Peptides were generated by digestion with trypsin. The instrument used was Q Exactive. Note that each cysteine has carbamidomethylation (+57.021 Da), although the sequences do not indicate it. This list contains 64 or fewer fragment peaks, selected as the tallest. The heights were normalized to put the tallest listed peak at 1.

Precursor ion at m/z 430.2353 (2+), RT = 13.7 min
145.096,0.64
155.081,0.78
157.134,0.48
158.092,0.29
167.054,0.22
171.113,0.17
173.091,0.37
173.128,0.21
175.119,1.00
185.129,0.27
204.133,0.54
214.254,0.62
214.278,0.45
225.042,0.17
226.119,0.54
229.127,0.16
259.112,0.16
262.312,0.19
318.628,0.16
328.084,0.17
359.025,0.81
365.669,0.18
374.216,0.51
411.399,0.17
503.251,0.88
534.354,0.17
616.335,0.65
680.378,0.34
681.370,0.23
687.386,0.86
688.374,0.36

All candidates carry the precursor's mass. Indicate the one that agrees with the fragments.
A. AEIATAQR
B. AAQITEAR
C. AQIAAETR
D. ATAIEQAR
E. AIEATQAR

The answer is D.

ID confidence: confident
Fragment matches: 145.096 a2, 155.081 b2-H2O, 157.134 AI-CO internal, 158.092 y1-NH3, 173.091 b2, 175.119 y1, 185.129 AI internal, 226.119 b3-H2O, 229.127 y2-NH3, 374.216 y3, 503.251 y4, 616.335 y5, 687.386 y6